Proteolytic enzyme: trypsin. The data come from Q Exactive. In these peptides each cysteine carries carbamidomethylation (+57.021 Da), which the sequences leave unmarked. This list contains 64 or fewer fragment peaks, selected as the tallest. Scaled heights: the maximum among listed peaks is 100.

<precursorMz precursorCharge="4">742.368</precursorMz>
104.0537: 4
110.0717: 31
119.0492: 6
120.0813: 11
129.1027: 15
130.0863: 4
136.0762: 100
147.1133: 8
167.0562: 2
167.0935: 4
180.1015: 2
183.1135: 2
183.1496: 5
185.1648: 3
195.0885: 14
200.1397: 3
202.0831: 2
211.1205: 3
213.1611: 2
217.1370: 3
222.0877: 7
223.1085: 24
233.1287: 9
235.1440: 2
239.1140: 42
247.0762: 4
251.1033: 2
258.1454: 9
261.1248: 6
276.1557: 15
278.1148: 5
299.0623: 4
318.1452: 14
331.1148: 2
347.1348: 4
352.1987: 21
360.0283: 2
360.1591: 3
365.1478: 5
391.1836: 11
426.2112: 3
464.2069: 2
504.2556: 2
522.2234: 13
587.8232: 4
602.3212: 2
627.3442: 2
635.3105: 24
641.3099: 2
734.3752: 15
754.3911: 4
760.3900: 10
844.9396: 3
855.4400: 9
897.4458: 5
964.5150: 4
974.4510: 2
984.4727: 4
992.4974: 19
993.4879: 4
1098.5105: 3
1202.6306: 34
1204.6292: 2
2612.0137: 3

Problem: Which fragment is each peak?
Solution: y1 at 147.1133, y2 at 276.1557, y3 at 391.1836, y4 at 522.2234, y5 at 635.3105, y6 at 734.3752, y7 at 897.4458, y8 at 984.4727, y9 at 1098.5105, b2 at 239.1140, b3 at 352.1987, b7 at 855.4400, b8 at 992.4974, b10 at 1202.6306, b13++ at 760.3900, y1-H2O at 129.1027, y1-NH3 at 130.0863, y2-H2O at 258.1454, a2 at 211.1205, internal VL-CO at 185.1648, internal NS at 202.0831, internal VL at 213.1611, internal SY-CO at 223.1085, internal PY-CO at 233.1287, internal MD at 247.0762, internal SY at 251.1033, internal PY at 261.1248, internal YN at 278.1148, internal PYG at 318.1452, internal SYN-H2O at 347.1348, internal LMD at 360.1591, internal SYN at 365.1478, imm M at 104.0537, imm H at 110.0717, imm F at 120.0813, imm Y at 136.0762

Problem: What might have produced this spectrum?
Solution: THLFENIHPIPYGVSYNSYVLMDEK
Probability correct: 0.99
Other contenders: nothing close

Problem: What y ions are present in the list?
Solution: y1, y2, y3, y4, y5, y6, y7, y8 and y9.

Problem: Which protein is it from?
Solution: FprA family A-type flavoprotein (FUT82_13570, A0A0B7GWN0, Treponema phagedenis), residues 21 to 45.